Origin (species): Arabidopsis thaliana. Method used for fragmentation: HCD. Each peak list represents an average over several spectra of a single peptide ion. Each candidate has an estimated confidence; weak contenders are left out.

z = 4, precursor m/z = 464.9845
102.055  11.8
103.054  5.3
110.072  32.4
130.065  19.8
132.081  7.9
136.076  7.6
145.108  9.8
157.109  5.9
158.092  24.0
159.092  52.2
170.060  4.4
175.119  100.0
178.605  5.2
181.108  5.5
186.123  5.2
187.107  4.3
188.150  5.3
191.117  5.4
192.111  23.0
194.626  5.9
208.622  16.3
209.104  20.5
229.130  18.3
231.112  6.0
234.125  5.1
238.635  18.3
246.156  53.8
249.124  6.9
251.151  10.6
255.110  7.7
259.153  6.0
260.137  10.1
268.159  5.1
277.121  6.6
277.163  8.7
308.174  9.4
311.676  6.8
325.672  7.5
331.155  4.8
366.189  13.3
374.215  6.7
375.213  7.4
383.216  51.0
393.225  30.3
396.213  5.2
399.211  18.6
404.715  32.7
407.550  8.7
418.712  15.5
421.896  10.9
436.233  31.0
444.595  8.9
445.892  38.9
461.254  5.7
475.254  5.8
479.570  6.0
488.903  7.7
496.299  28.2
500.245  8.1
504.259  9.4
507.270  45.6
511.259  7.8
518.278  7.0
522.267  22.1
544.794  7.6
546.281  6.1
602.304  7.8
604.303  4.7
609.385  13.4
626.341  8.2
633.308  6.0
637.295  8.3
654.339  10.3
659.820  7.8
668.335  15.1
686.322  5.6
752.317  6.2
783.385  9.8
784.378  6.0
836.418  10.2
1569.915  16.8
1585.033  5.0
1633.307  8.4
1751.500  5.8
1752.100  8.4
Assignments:
102.055	E immonium
145.108	cleaved tag
157.109	y1-H2O
158.092	y1-NH3
159.092	W immonium
175.119	y1
208.622	b2 2+
229.130	y2-NH3
246.156	y2
249.124	internal-EF-CO
260.137	b1
277.121	internal-EF
325.672	b4 2+
375.213	y3-H2O
393.225	y3
399.211	b2-NH3
407.550	b8 3+
418.712	b5 2+
445.892	b9 3+
475.254	b6 2+
488.903	b10 3+
500.245	internal-LRDD
504.259	y4-H2O
511.259	y8 2+
522.267	y4
544.794	b7-NH3 2+
546.281	b3-NH3
602.304	b8-NH3 2+
604.303	y9 2+
633.308	b4-NH3
637.295	y5
659.820	b9-NH3 2+
668.335	b9 2+
752.317	y6
836.418	b5
ID: [iTRAQ4plex]-DRFSWLRDDEFAR (99%)
Chemical formula: C80[13C]3H121N24[15N]O24; Calculated mass: 1855.9087 Da; Matched intensity: 49%; Protein's organism: Arabidopsis thaliana; Order not shown by the fragments: F3-S4